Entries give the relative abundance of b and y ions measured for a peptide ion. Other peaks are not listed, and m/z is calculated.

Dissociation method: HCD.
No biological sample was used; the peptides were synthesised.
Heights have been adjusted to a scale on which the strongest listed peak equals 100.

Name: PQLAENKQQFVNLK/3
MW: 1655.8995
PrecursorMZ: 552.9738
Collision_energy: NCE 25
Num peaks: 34
147.1128 9 y1
226.1186 65 b2
260.1969 5 y2
310.6920 1 y5^2
339.2027 17 b3
374.2398 9 y3
374.7213 1 y6^2
391.2138 1 b7^2
410.2398 7 b4
438.7505 4 y7^2
455.2431 5 b8^2
473.3082 7 y4
502.7980 5 y8^2
519.2723 4 b9^2
539.2824 10 b5
559.8195 19 y9^2
592.8066 2 b10^2
620.3766 13 y5
624.3408 8 y10^2
642.3408 2 b11^2
653.3253 5 b6
659.8593 39 y11^2
699.3622 5 b12^2
716.4014 100 y12^2
748.4352 14 y6
755.9042 2 b13^2
780.4307 22 y13^2
781.4203 11 b7
876.4938 10 y7
909.4789 1 b8
1004.5887 1 y8
1118.6317 1 y9
1247.6743 1 y10
1318.7114 1 y11

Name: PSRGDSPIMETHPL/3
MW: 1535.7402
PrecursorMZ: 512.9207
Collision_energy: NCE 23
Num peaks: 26
132.1019 1 y1
185.0921 2 b2
229.1547 24 y2
257.1244 10 b5^2
300.6404 7 b6^2
349.1668 100 b7^2
364.1758 17 y6^2
366.2136 3 y3
405.7089 47 b8^2
467.2613 11 y4
469.2442 8 y8^2
471.2291 11 b9^2
535.7504 7 b10^2
570.2737 1 y10^2
586.2742 1 b11^2
596.3038 34 y5
600.2736 15 b6
654.8037 13 b12^2
720.3510 3 y13^2
727.3444 98 y6
810.4105 27 b8
840.4284 11 y7
937.4811 2 y8
941.4509 2 b9
1024.5132 2 y9
1171.5413 2 b11

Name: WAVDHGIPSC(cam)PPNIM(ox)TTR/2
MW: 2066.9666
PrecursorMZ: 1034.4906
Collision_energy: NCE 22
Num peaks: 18
175.1190 3 y1
524.2497 3 y4
609.2780 17 b5
666.2994 14 b6
751.3767 7 y6
779.3835 100 b7
798.8847 33 y14^2
856.3982 6 y15^2
876.4363 3 b8
905.9324 9 y16^2
945.4822 26 y8
963.4683 3 b9
1105.5128 7 y9
1123.4989 17 b10
1192.5449 2 y10
1289.5977 87 y11
1402.6818 4 y12
1459.7032 13 y13

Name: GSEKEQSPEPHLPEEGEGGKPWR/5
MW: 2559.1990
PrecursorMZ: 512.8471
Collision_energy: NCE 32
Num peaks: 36
145.0608 13 b2
175.1190 7 y1
229.6292 3 y3^2
330.1534 2 b6^2
350.6981 17 y6^2
361.1983 2 y2
373.6694 3 b7^2
414.5352 20 y11^3
443.7301 11 y8^2
452.2299 2 y12^3
458.2510 44 y3
497.9161 13 y13^3
508.2514 11 y9^2
530.2671 57 y14^3
572.7727 12 y10^2
573.2812 9 y15^3
603.7729 2 b11^2
605.6322 19 y16^3
621.2991 100 y11^2
634.6429 8 y17^3
643.3674 4 y5
659.2995 13 b6
660.3149 5 b12^2
677.3290 2 y18^3
677.8411 31 y12^2
700.3889 21 y6
794.8970 22 y14^2
829.4315 4 y7
886.4530 12 y8
907.9446 2 y16^2
951.4607 2 y17^2
1015.4899 10 y18^2
1015.4955 10 y9
1144.5382 3 y10
1241.5909 14 y11
1354.6750 2 y12

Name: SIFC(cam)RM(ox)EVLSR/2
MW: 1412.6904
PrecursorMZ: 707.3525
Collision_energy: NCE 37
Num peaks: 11
175.1190 100 y1
201.1234 57 b2
262.1510 21 y2
348.1918 11 b3
375.2350 19 y3
474.3035 46 y4
603.3461 29 y5
664.3235 17 b5
750.3815 4 y6
940.4016 4 b7
1039.4700 4 b8

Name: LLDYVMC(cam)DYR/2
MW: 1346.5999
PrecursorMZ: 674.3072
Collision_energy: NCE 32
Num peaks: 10
175.1190 11 y1
227.1754 34 b2
338.1823 51 y2
342.2024 39 b3
613.2399 18 y4
744.2803 69 y5
843.3488 39 y6
1006.4121 39 y7
1121.4391 100 y8
1234.5231 10 y9

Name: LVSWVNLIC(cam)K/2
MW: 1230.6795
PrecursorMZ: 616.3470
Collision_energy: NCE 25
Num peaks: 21
147.1128 3 y1
213.1598 41 b2
300.1918 9 b3
307.1435 11 y2
373.7151 1 y6^2
420.2275 6 y3
466.7548 2 y7^2
486.2711 3 b4
510.2708 10 y8^2
533.3116 3 y4
559.8050 2 y9^2
585.3395 2 b5
647.3545 20 y5
699.3824 1 b6
746.4229 28 y6
812.4665 1 b7
925.5505 1 b8
932.5023 14 y7
1019.5342 100 y8
1085.5812 1 b9
1118.6027 5 y9

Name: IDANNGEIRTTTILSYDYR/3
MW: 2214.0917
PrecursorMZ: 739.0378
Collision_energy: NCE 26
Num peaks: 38
175.1190 4 y1
229.1183 56 b2
300.1554 14 b3
338.1823 58 y2
408.6980 6 y6^2
414.1983 8 b4
453.2092 6 y3
492.2489 2 b9^2
515.7639 1 y8^2
528.2413 9 b5
542.7727 3 b10^2
593.2966 5 b11^2
616.2725 19 y4
616.8115 4 y10^2
643.8204 13 b12^2
694.8621 19 y11^2
700.3624 10 b13^2
703.3046 72 y5
714.3053 1 b7
751.4041 28 y12^2
756.9045 4 b14^2
800.4205 4 b15^2
815.9254 11 y13^2
816.3887 62 y6
844.4361 51 y14^2
901.4576 42 y15^2
929.4727 16 y7
939.4656 4 b17^2
958.4791 48 y16^2
993.9976 100 y17^2
1030.5204 18 y8
1051.5111 82 y18^2
1084.5382 2 b10
1131.5681 5 y9
1185.5858 1 b11
1232.6157 2 y10
1286.6335 4 b12
1399.7175 6 b13

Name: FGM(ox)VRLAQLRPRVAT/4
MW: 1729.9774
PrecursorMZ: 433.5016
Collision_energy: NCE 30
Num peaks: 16
120.0655 4 y1
191.1026 1 y2
205.0972 1 b2
272.1661 1 y5^2
352.1326 1 b3
406.7587 1 y7^2
427.6018 3 y11^3
429.2448 1 b11^3
460.6246 3 y12^3
470.7880 1 y8^2
506.3065 1 y9^2
509.6364 7 y13^3
514.3013 1 b13^3
528.6436 100 y14^3
543.3250 3 y5
562.8486 2 y10^2

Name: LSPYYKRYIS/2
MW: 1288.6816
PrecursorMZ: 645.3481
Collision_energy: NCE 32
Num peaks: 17
106.0499 1 y1
201.1234 8 b2
219.1339 1 y2
298.1761 1 b3
415.2320 1 y6^2
496.7636 10 y7^2
536.2847 7 b8^2
538.2984 6 y4
545.2900 100 y8^2
588.8060 25 y9^2
592.8268 1 b9^2
666.3933 13 y5
829.4567 43 y6
992.5200 29 y7
1071.5621 2 b8
1089.5728 34 y8
1176.6047 4 y9

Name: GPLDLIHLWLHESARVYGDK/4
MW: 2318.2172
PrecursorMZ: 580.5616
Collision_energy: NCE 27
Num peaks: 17
147.1128 8 y1
155.0815 29 b2
268.1656 10 b3
383.1925 6 b4
496.2766 6 b5
570.9619 19 y14^3
581.2860 48 y10^2
608.6566 12 y15^3
637.8280 10 y11^2
646.3513 11 y16^3
684.6935 60 y17^3
722.3882 100 y18^3
725.0445 8 b19^3
730.8677 21 y12^2
787.4097 10 y13^2
855.9391 20 y14^2
969.0233 4 y16^2

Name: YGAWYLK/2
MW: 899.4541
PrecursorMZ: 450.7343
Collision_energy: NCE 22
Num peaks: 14
147.1128 14 y1
221.0921 38 b2
260.1969 7 y2
292.1292 10 b3
305.1734 1 y4^2
340.6920 2 y5^2
369.2027 1 y6^2
423.2602 12 y3
478.2085 5 b4
609.3395 23 y4
641.2719 3 b5
680.3766 46 y5
737.3981 100 y6
754.3559 4 b6